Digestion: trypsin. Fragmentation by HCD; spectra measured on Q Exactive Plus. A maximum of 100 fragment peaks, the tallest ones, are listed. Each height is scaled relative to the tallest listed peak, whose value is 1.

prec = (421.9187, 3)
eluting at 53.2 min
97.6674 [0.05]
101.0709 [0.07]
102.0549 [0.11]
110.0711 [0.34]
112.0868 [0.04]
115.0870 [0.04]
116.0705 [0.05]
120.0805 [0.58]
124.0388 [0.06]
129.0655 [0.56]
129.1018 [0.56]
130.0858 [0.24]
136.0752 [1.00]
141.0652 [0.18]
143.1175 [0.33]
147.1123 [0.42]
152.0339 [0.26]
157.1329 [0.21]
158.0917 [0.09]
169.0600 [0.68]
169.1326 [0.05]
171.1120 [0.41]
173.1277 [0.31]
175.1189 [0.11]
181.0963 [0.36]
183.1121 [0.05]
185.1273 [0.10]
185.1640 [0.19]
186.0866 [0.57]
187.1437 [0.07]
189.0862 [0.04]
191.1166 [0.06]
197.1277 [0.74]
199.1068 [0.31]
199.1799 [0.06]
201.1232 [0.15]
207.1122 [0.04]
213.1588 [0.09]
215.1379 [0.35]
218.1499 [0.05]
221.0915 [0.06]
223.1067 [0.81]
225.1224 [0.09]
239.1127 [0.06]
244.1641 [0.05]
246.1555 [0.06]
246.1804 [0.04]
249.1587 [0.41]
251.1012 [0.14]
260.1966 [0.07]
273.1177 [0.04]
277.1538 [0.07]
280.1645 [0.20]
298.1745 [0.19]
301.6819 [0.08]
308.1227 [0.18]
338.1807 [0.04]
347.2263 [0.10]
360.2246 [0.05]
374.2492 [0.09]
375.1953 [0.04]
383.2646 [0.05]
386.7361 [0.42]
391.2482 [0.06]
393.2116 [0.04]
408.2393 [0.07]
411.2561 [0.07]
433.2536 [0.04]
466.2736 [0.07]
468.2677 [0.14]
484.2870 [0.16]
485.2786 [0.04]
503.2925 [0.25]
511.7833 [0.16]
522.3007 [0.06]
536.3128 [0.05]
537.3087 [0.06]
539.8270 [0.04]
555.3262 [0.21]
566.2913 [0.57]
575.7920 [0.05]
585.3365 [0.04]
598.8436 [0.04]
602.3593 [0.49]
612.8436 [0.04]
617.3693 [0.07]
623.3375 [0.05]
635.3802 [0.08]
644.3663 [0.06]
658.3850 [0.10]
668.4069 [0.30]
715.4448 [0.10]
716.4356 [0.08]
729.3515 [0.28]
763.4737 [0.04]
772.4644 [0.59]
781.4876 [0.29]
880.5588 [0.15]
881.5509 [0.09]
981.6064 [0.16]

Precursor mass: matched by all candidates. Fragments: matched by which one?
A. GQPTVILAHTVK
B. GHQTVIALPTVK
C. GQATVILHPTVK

A
For the b and y ions, the match counts are 12 for A, 3 for B and 5 for C.

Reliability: 0.99
Labelled peaks: 101.0709 [imm(Q)] | 110.0711 [imm(H)] | 129.1018 [y1-18] | 130.0858 [y1-17] | 147.1123 [y1] | 158.0917 [a2] | 169.0600 [b2-17] | 186.0866 [b2] | 246.1804 [y2] | 280.1645 [int PTV-18] | 298.1745 [int PTV] | 338.1807 [int HTV] | 347.2263 [y3] | 360.2246 [y10^3+] | 391.2482 [y7^2+] | 411.2561 [int PTVI] | 466.2736 [y4-18] | 484.2870 [y4] | 537.3087 [y5-18] | 539.8270 [y10^2+] | 555.3262 [y5] | 668.4069 [y6] | 763.4737 [y7-18] | 781.4876 [y7] | 880.5588 [y8] | 981.6064 [y9]
Looks chimeric with: EISYGLVERAK, 3+, precursor 422.24. Ions: 218.1499 [y2] | 374.2492 [y3] | 503.2925 [y4] | 602.3593 [y5] | 715.4448 [y6] | 772.4644 [y7]